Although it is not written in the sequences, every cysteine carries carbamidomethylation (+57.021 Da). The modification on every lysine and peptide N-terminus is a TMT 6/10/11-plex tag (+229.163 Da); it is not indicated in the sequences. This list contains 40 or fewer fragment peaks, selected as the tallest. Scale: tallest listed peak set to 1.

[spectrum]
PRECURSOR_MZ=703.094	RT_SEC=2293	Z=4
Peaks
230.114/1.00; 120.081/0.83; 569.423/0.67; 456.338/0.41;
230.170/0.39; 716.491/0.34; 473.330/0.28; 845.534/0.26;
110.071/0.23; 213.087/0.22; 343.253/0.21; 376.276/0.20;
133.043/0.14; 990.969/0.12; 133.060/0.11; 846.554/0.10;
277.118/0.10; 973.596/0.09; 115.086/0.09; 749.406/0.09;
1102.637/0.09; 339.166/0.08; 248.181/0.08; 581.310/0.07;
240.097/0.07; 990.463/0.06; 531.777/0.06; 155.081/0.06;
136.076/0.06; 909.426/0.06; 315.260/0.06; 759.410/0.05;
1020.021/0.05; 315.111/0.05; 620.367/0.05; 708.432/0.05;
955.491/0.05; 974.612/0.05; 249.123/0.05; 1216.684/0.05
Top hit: IIIFEQENFQGHSHELNGPCPN
Confidence in the match: 99%
Modified residues: only the fixed ones; Molecular formula: C121[13C]4H186N33[15N]O38S; Intensity explained: 77%; Bond coverage: 12 of 21; Source protein: Beta-crystallin B2 (CRYBB2, P43320); Organism: Homo sapiens; Peptide ends: one end was not made by the enzyme
Fragment assignments:
ion	m/z
imm(H)	110.071
imm(F)	120.081
imm(C(cam))	133.043
y1	133.060
int(GP)	155.081
y2-NH3	213.087
y2	230.114
intact tag	230.170
int(FE-CO)	249.123
int(FE)	277.118
int(GPC)	315.111
a1	315.260
b1	343.253
b2	456.338
b3	569.423
b4	716.491
b5	845.534
b14(2+)	955.491
b6	973.596
b15(2+)	1020.021
b7	1102.637
b8	1216.684

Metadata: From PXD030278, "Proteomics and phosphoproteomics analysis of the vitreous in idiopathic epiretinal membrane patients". Biological source: Homo sapiens. Digestion protease: trypsin. Which instrument and fragmentation? Orbitrap Exploris 480 and HCD.